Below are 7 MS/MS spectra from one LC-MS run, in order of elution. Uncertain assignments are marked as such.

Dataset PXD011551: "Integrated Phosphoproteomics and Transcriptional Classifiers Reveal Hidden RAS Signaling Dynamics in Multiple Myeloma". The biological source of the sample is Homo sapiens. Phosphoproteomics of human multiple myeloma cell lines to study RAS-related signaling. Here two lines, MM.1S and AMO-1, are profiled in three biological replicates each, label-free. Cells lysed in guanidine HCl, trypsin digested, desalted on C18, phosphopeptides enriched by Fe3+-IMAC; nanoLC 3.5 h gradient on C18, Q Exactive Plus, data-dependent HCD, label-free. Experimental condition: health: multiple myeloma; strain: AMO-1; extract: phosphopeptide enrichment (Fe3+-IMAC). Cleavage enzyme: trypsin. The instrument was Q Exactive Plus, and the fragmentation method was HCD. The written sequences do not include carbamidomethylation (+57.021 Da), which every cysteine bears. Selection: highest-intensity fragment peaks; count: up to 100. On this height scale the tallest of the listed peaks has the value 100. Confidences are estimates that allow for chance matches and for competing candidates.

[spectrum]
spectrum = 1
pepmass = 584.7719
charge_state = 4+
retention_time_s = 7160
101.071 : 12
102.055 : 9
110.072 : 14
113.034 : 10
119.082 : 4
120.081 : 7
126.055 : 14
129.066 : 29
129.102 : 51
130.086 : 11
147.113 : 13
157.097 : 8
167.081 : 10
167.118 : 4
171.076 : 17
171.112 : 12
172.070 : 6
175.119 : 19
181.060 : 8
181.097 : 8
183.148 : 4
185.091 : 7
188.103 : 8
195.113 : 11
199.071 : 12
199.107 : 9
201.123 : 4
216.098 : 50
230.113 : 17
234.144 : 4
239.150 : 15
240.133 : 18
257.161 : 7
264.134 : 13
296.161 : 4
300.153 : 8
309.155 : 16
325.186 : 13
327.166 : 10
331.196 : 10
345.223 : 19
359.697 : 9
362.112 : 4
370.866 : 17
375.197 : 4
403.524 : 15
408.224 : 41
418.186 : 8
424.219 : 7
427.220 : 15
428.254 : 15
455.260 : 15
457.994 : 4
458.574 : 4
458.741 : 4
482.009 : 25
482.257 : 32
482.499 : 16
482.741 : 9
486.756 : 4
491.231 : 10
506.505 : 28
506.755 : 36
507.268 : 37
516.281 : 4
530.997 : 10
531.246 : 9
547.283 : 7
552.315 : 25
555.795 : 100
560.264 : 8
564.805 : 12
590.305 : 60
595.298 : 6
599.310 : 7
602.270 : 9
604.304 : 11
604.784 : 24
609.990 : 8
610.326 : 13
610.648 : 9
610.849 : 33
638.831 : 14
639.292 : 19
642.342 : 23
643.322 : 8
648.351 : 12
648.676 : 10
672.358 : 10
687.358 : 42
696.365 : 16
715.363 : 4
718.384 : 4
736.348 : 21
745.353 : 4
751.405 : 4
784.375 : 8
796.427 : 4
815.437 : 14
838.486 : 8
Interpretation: TNPPT[+79.9663]QKPPSPPMS[+79.9663]GRGTLGR
Estimated confidence: about even
Runners-up: TNPPTQKPPS[+79.9663]PPMS[+79.9663]GRGTLGR (less likely); TNPPT[+79.9663]QKPPSPPMSGRGT[+79.9663]LGR (less likely); TNPPTQKPPS[+79.9663]PPMSGRGT[+79.9663]LGR (less likely)
The site of the modification is ambiguous.
Species: Homo sapiens
Marked peaks (best match): Q immonium 101.07 | y1 175.12 | a2 188.10 | b2-NH3 199.07 | b2 216.10 | NPP internal 309.16 | y3 345.22 | b7-H3PO4(2+) 375.20 | y11(3+) 403.52 | y9-H3PO4(2+) 458.74 | y10-H3PO4(2+) 507.27 | y19(4+) 531.00 | y19(4+) isotope 531.25 | y11-H3PO4(2+) 555.80 | y12-H3PO4(2+) 599.31 | y11(2+) 604.78 | y12-H2O(2+) 639.29 | y14-H3PO4(2+) 696.37 | y14-H2O(2+) 736.35 | y14(2+) 745.35

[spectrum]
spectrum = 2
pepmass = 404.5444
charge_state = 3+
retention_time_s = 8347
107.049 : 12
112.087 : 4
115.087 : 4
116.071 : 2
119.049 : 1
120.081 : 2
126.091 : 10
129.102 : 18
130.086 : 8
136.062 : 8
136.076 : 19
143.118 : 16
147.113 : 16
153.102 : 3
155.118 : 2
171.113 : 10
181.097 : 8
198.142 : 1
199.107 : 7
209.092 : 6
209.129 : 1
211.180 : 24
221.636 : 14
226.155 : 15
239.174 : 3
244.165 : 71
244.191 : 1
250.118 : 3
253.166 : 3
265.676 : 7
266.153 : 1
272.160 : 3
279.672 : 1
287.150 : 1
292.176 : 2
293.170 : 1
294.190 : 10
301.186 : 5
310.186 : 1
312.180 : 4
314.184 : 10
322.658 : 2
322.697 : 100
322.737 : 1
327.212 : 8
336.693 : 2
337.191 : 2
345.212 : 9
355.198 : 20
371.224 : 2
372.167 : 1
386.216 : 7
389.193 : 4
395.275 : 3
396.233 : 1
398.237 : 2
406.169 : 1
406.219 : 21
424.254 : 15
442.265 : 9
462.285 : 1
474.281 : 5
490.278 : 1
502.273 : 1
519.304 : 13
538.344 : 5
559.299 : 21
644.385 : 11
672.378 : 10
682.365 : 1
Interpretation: GLRYS[+79.9663]LPTPK
Estimated confidence: almost certain
Chemical formula: C52H87N14O17P | Intensity explained: 44% | Cleavages seen: 7 of 9 | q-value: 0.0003 | Species: Homo sapiens | Order not shown by the fragments: G1-L2, S5-L6
Marked peaks: R-NH3 immonium 112.09 | y1-H2O 129.10 | y1-NH3 130.09 | Y immonium 136.08 | a2 143.12 | y1 147.11 | b2-H2O 153.10 | b2 171.11 | y4(2+) 221.64 | y2-H2O 226.16 | y2 244.17 | b3-NH3 310.19 | b3 327.21 | b6-H3PO4(2+) 336.69 | y3 345.21 | y4-H2O 424.25 | y4 442.27 | a4 462.29 | b4 490.28 | b5-H3PO4 559.30 | b6-H3PO4 672.38

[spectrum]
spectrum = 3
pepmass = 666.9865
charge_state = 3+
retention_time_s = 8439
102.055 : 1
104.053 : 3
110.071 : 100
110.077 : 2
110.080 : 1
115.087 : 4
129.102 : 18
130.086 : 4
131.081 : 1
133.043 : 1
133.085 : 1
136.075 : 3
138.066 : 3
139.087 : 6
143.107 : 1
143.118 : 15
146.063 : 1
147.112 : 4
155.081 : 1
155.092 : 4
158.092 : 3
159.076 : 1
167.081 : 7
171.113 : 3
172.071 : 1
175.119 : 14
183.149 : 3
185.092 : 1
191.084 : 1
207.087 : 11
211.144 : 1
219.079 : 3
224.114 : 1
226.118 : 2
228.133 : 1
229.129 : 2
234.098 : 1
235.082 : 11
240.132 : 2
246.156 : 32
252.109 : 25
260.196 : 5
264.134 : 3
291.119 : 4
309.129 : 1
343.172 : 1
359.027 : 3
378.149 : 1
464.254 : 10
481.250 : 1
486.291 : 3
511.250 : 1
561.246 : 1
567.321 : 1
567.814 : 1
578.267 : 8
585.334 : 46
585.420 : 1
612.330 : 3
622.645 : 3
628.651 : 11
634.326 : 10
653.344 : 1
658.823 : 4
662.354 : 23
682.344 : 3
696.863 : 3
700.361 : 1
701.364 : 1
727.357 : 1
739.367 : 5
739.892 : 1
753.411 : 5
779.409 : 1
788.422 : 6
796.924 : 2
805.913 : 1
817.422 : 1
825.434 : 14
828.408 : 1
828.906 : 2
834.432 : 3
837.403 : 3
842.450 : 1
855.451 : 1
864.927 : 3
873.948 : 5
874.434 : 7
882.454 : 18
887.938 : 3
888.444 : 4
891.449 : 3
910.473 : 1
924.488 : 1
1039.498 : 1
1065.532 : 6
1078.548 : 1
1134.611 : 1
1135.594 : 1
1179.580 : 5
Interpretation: HNGSLS[+79.9663]PGLEARDPLEAR
Estimated confidence: almost certain
Chemical formula: C80H132N27O31P | Intensity explained: 67% | Cleavages seen: 8 of 17 | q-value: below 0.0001 | Species: Homo sapiens | Order not shown by the fragments: H1-N2, S4-S6, P7-E10, A11-R12, P14-E16
Marked peaks: E immonium 102.06 | H immonium 110.07 | GL-CO internal 143.12 | b3-H2O(2+) 146.06 | PG internal 155.08 | y1-NH3 158.09 | GL internal 171.11 | NG internal 172.07 | y1 175.12 | PL-CO internal 183.15 | PL internal 211.14 | a2 224.11 | y2-NH3 229.13 | b2-H2O 234.10 | b2-NH3 235.08 | y2 246.16 | b2 252.11 | b3-H2O 291.12 | b3 309.13 | ARD internal 343.17 | b4-H2O 378.15 | y8(2+) 464.25 | y5-H2O 567.32 | b6-H3PO4 578.27 | y5 585.33 | parent-H3PO4(3+) 634.33 | y12-H2O(2+) 653.34 | b13-H3PO4(2+) 658.82 | y12(2+) 662.35 | y6-H2O 682.34 | y13-H3PO4(2+) 696.86 | y6 700.36 | y14-H3PO4(2+) 753.41 | y15-H3PO4(2+) 796.92 | y16-H3PO4(2+) 825.43 | b16-H3PO4(2+) 828.41 | b16-H3PO4(2+) isotope 828.91 | y15-NH3(2+) 837.40 | y17-H3PO4(2+) 882.45 | y8-NH3 910.47

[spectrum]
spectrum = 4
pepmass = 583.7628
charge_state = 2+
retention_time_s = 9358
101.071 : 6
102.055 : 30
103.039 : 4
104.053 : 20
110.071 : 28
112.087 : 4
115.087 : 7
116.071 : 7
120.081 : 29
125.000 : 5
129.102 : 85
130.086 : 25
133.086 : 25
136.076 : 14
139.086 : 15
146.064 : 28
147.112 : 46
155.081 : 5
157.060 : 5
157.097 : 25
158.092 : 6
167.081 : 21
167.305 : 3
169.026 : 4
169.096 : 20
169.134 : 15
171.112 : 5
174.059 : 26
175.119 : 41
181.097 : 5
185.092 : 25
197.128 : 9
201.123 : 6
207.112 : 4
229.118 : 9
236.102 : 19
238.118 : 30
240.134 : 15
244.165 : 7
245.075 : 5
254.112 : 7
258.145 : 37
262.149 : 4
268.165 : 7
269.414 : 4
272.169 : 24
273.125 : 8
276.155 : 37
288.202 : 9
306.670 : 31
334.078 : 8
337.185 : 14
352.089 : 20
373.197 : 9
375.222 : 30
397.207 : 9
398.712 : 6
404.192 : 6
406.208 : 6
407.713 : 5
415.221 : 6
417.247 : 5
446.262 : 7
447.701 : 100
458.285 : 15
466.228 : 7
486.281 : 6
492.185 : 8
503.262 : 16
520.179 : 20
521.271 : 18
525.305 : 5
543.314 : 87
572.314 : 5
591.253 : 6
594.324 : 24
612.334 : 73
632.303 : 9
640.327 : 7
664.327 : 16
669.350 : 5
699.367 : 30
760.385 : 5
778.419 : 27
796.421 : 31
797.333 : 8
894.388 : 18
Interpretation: [+42.0106]-MVPSS[+79.9663]PAVEK
Estimated confidence: almost certain
Chemical formula: C47H80N11O19PS | Intensity explained: 63% | Cleavages seen: 8 of 9 | Species: Homo sapiens | Order not shown by the fragments: S4-S5
Marked peaks: E immonium 102.06 | M immonium 104.05 | y1-H2O 129.10 | y1-NH3 130.09 | a1 146.06 | y1 147.11 | PS-CO internal 157.10 | PS-H2O internal 167.08 | PA internal 169.10 | VP-CO internal 169.13 | AV internal 171.11 | b1 174.06 | PS internal 185.09 | VP internal 197.13 | VE-CO internal 201.12 | VE internal 229.12 | y2-H2O 258.15 | PAV internal 268.17 | b2 273.13 | y2 276.16 | y6-H3PO4(2+) 306.67 | PSS[+79.9663]-H2O internal 334.08 | PSS[+79.9663] internal 352.09 | y3 375.22 | PAVE internal 397.21 | y8-H3PO4(2+) 398.71 | y4 446.26 | y8(2+) 447.70 | PSS[+79.9663]PA internal 520.18 | y5-H2O 525.31 | y5 543.31 | y6-H3PO4 612.33 | y7-H3PO4 699.37 | y8-H3PO4 796.42 | y7 797.33 | y8 894.39

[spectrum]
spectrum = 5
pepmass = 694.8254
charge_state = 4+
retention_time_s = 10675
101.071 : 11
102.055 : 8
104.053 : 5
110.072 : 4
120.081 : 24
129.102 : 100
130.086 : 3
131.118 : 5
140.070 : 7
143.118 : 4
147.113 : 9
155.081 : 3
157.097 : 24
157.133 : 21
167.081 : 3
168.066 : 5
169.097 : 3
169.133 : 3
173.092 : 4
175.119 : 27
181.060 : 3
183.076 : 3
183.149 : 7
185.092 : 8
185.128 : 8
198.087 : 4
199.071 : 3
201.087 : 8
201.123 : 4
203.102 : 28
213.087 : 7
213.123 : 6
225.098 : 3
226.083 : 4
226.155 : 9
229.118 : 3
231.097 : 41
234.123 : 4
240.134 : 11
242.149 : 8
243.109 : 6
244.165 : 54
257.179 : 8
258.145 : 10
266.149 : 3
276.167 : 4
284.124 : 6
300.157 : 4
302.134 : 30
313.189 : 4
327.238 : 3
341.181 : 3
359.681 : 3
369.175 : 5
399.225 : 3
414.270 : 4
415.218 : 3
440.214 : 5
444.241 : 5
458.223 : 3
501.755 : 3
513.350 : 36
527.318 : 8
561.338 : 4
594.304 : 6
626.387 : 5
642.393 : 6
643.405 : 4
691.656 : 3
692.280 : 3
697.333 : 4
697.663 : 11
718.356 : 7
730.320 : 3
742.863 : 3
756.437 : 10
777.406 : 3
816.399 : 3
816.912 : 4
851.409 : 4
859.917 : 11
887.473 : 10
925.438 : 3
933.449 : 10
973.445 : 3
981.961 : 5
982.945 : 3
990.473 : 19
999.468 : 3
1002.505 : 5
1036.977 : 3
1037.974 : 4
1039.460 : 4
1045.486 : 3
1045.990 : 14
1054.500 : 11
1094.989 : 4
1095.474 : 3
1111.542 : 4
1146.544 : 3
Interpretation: GVTEAIQNFSFRS[+79.9663]QEDMNEPLKR
Estimated confidence: highly likely
Runners-up: GVTEAIQNFS[+79.9663]FRSQEDMNEPLKR (less likely)
The site of the modification is ambiguous.
Chemical formula: C115H183N34O42PS | Intensity explained: 65% | Cleavages seen: 10 of 22 | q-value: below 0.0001 | Species: Homo sapiens | Order not shown by the fragments: G1-V2, E4-A5, I6-Q7, N8-E15, P20-K22
Marked peaks (best match): Q immonium 101.07 | E immonium 102.06 | M immonium 104.05 | F immonium 120.08 | a2 129.10 | b2 157.10 | AI-CO internal 157.13 | EA-CO internal 173.09 | y1 175.12 | EA-H2O internal 183.08 | AI internal 185.13 | EA internal 201.09 | VT internal 201.12 | TE-CO internal 203.10 | TE-H2O internal 213.09 | TE internal 231.10 | b3-H2O 240.13 | IQ internal 242.15 | QN internal 243.11 | y4(2+) 257.18 | b3 258.15 | TEA-H2O internal 284.12 | TEA internal 302.13 | y5-NH3(2+) 313.19 | b4-H2O 369.18 | TEAI internal 415.22 | b5-H2O 440.21 | y7(2+) 444.24 | b5 458.22 | y8(2+) 501.76 | y4 513.35 | y5 642.39 | y12-H3PO4(2+) 742.86 | y6 756.44 | y13-H3PO4(2+) 816.40 | y14-H3PO4(2+) 859.92 | y7 887.47 | y15-H3PO4(2+) 933.45 | y16-H3PO4(2+) 990.47 | y8 1002.51 | y16(2+) 1039.46 | y17-H3PO4(2+) 1054.50

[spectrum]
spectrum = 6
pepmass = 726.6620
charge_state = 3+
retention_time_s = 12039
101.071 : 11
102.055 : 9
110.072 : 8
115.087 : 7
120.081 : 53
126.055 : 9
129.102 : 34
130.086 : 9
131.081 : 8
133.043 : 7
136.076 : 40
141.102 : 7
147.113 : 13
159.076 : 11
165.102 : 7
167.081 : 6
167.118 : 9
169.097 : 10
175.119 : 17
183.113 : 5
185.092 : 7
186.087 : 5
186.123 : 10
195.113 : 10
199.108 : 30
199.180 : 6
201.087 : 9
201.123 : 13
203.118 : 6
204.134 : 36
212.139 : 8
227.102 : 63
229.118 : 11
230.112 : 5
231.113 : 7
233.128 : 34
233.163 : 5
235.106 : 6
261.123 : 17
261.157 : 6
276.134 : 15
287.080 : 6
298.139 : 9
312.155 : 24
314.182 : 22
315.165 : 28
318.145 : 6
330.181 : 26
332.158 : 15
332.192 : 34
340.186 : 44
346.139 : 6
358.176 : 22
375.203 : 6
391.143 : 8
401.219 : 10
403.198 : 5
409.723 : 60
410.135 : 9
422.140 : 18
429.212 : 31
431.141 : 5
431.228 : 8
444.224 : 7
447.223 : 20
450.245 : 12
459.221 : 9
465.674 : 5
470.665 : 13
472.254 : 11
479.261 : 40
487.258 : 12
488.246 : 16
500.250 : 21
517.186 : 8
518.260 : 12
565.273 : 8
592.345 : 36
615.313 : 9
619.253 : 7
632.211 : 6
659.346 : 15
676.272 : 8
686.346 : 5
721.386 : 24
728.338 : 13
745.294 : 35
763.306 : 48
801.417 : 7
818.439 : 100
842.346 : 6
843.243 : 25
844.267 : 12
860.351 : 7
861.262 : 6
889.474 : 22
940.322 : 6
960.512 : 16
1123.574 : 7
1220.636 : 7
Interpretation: LDT[+79.9663]FCGSPPYAAPELFQGK
Estimated confidence: highly likely
Runners-up: LDTFCGS[+79.9663]PPYAAPELFQGK (less likely)
The site of the modification is ambiguous.
Chemical formula: C96H141N22O32PS | Intensity explained: 74% | Cleavages seen: 14 of 18 | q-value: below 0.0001 | Order not shown by the fragments: L1-D2, F4-S7
Marked peaks (best match): Q immonium 101.07 | E immonium 102.06 | F immonium 120.08 | y1-H2O 129.10 | y1-NH3 130.09 | C(cam) immonium 133.04 | Y immonium 136.08 | AP-CO internal 141.10 | y1 147.11 | SP-H2O internal 167.08 | PP-CO internal 167.12 | AP internal 169.10 | SP internal 185.09 | QG internal 186.09 | y2-H2O 186.12 | PP internal 195.11 | PE-CO internal 199.11 | a2 201.12 | y2 204.13 | PE internal 227.10 | b2 229.12 | PY-CO internal 233.13 | LF-CO internal 233.16 | YA internal 235.11 | PY internal 261.12 | LF internal 261.16 | FQ internal 276.13 | APE internal 298.14 | b3-H3PO4 312.16 | y3-H2O 314.18 | y3-NH3 315.17 | PYA internal 332.16 | y3 332.19 | PEL internal 340.19 | PPY internal 358.18 | PYAA internal 403.20 | y7(2+) 409.72 | b3 410.14 | PPYA internal 429.21 | b4-H3PO4 459.22 | y4 479.26 | PELF internal 487.26 | PPYAA internal 500.25 | ELFQ internal 518.26 | y5 592.35 | PELFQ internal 615.31 | b5-H3PO4 619.25 | y12(2+) 659.35 | b6-H3PO4 676.27 | y6 721.39 | b7-H3PO4 763.31 | y7-NH3 801.42 | y7 818.44 | b8-H3PO4 860.35 | y8 889.47 | b8-H2O 940.32 | y9 960.51 | y10 1123.57 | y11 1220.64

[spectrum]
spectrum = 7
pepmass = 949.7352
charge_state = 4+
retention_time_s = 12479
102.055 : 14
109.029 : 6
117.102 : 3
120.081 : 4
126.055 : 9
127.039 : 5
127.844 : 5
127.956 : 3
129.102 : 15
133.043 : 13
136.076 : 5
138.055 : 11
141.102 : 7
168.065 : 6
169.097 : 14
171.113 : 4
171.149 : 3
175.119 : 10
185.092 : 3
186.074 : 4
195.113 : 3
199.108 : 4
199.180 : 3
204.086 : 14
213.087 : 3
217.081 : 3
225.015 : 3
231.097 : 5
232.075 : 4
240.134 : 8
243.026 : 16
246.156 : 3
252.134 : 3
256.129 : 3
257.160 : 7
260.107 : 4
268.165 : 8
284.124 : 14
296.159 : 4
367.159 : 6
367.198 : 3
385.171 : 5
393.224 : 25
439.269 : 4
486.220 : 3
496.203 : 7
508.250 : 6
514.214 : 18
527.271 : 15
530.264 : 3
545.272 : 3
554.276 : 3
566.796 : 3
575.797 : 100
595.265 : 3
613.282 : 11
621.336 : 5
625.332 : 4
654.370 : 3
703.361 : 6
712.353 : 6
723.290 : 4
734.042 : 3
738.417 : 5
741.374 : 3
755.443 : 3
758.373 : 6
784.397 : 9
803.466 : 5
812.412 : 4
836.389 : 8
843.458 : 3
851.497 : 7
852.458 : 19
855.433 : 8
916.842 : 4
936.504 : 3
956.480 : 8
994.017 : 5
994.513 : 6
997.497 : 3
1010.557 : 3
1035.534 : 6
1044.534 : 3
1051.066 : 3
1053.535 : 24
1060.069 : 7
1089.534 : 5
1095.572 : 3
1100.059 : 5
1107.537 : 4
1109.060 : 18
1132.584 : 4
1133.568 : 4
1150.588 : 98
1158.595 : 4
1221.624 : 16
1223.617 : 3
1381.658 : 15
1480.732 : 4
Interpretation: KQS[+79.9663]LGELIGTLNAAKVPADTEVVCAPPTAYIDFAR
Estimated confidence: almost certain
Chemical formula: C165H268N43O55PS | Intensity explained: 78% | Cleavages seen: 22 of 34 | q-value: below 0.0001 | Species: Homo sapiens | Order not shown by the fragments: K1-Q2, S3-L7, I8-T10, L11-A13, A14-V16, P17-A18
Marked peaks: E immonium 102.06 | b2-H2O(2+) 120.08 | C(cam) immonium 133.04 | Y immonium 136.08 | PA-CO internal 141.10 | PA internal 169.10 | LG internal 171.11 | y1 175.12 | PP internal 195.11 | PT internal 199.11 | TE-H2O internal 213.09 | DT internal 217.08 | TE internal 231.10 | CA internal 232.08 | b2-NH3 240.13 | y2 246.16 | b2 257.16 | VC internal 260.11 | VPA internal 268.17 | PAD internal 284.12 | PPT internal 296.16 | APPT internal 367.20 | PADT internal 385.17 | y3 393.22 | b4-H3PO4 439.27 | y4 508.25 | PADTE internal 514.21 | y9(2+) 527.27 | PPTAY internal 530.26 | b10-H2O(2+) 545.27 | b10(2+) 554.28 | y10-H2O(2+) 566.80 | y10(2+) 575.80 | PADTEV internal 613.28 | y5 621.34 | b6-H3PO4 625.33 | b13-H3PO4(2+) 654.37 | b13(2+) 703.36 | b7-H3PO4 738.42 | y6 784.40 | b16-H3PO4(2+) 803.47 | b7 836.39 | b16-H2O(2+) 843.46 | b8-H3PO4 851.50 | b16(2+) 852.46 | y7 855.43 | b18(2+) 936.50 | y8 956.48 | b19(2+) 994.02 | b19(2+) isotope 994.51 | y9-H2O 1035.53 | b20(2+) 1044.53 | y9 1053.54 | b21-H3PO4(2+) 1060.07 | b10-H2O 1089.53 | b21-H2O(2+) 1100.06 | b10 1107.54 | b21(2+) 1109.06 | y10-H2O 1132.58 | y10-NH3 1133.57 | y10 1150.59 | b22(2+) 1158.60 | y11 1221.62 | y12 1381.66 | y13 1480.73